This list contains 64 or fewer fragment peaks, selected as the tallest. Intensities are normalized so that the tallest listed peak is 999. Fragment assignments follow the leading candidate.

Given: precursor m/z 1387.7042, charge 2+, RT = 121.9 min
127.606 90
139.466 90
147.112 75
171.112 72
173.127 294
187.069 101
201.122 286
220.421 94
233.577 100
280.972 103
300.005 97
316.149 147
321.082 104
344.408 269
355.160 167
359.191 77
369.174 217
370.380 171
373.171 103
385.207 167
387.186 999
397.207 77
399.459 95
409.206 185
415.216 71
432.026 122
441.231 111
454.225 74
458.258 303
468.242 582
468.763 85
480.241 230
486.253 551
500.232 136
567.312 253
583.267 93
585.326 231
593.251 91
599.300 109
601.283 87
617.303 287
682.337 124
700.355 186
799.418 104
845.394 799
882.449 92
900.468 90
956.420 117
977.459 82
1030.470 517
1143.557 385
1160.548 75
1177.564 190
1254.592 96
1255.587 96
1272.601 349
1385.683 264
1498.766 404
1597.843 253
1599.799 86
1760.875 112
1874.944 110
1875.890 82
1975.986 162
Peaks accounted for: y1 +K (147.112); y3 +FD (409.206); y4 +A (480.241); y5 +H (617.303); y7 +PM (845.394); y9 +GQ (1030.470); y10 +L (1143.557); y11 +E (1272.601); y12 +L (1385.683); y13 +L (1498.766); y14 +V (1597.843); y15 +Y (1760.875); y16 +N (1874.944); y17 +T (1975.986); b2 +SI (201.122); b3 +D (316.149); b4 +A (387.186); b5 +V (486.253); b6 +V (585.326); b7 +D (700.355); b8 +V (799.418); b9 +T (900.468); b11 +NY (1177.564); y5-18 (599.300); y8-17 (956.420); y11-18 (1254.592); y11-17 (1255.587); b4-18 (369.174); b5-18 (468.242); b6-18 (567.312); b7-18 (682.337); b9-18 (882.449); b11-17 (1160.548); a2 (173.127); a4 (359.191); a5 (458.258); int(AV) (171.112); int(DA) (187.069); int(DAVV) (385.207); int(VDVT) (415.216)
Candidate: SIDAVVDVTNYVLLELGQPMHAFDK (99%)
Chemical formula: C125H196N30O39S; Monoisotopic mass: 2773.3997 Da; Precursor error: -2.1 ppm; Protein match: Phenylalanine--tRNA ligase beta subunit (pheT, Q8XE32); Order taken from the database: S1-I2, G17-Q18, P19-M20, F23-D24

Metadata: The sample: material: cell-free expression reaction (PURE system); time: 16 h at 37 °C; extract: tryptic digest. Proteins were digested with trypsin. Spectrometer: Q Exactive.